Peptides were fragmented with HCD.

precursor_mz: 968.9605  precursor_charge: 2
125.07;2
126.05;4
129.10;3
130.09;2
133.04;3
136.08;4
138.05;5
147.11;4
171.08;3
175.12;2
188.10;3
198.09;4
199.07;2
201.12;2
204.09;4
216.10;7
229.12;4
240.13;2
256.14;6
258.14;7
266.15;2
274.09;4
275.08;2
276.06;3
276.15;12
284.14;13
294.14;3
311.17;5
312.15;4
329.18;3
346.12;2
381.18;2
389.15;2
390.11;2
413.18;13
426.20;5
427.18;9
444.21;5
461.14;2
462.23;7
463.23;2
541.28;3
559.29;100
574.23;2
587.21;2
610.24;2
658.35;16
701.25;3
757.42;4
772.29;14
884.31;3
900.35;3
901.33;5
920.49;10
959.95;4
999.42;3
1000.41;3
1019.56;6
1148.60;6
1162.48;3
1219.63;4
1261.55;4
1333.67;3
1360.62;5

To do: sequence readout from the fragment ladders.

A neutral mass of 1935.906 Da follows from the precursor at m/z 968.9605 with charge 2+.

The y ions, taken from the C-terminus, build up from water plus a proton (19.018):
y1 147.11: +128.09 = K
y2 276.15: +129.04 = E
y3 462.23: +186.08 = W
y4 559.29: +97.06 = P
y5 658.35: +99.06 = V
y6 757.42: +99.07 = V
y7 920.49: +163.07 = Y
y8 1019.56: +99.07 = V
y9 1148.60: +129.04 = E
y10 1219.63: +71.03 = A
y11 1333.67: +114.04 = N
The last y ion falls 603.24 short of MH+, which corresponds to an unresolved gap

b ladder as read from the N-terminus, with a proton (1.007) as the base:
b2 216.10: +215.09 = a gap, perhaps N + T, or Q + S
b3 329.18: +113.08 = L/I
b4 444.21: +115.03 = D

The complement of y 1333.67 lies 160.04 from b 444.21: C(+57.02)

So far the sequence reads <gap 215.09>LDC(cam)NAEVYVVPWEK, with masses in place of the unread parts. L is written for L/I.

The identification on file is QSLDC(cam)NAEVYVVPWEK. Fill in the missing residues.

QS weighs 215.091, for the gap of 215.09.
Its calculated mass is 1935.904 Da, and the precursor gives 1935.906.

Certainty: 99%
Assignments:
147.11: y1
276.15: y2
462.23: y3
559.29: y4
658.35: y5
757.42: y6
920.49: y7
1019.56: y8
1148.60: y9
1219.63: y10
1333.67: y11
216.10: b2
329.18: b3
444.21: b4
129.10: y1-18
130.09: y1-17
258.14: y2-18
541.28: y4-18
198.09: b2-18
199.07: b2-17
311.17: b3-18
312.15: b3-17
426.20: b4-18
427.18: b4-17
587.21: b5-17
701.25: b6-17
772.29: b7-17
900.35: b8-18
901.33: b8-17
999.42: b9-18
1000.41: b9-17
1162.48: b10-18
1261.55: b11-18
1360.62: b12-18
188.10: a2
959.95: precursor-18(2+)
201.12: SL internal
229.12: LD internal
256.14: PW-28 internal
275.08: C(cam)N internal
276.06: DC(cam) internal
284.14: PW internal
346.12: C(cam)NA internal
389.15: LDC(cam) internal
390.11: DC(cam)N internal
413.18: PWE internal
461.14: DC(cam)NA internal
133.04: imm(C(cam))
136.08: imm(Y)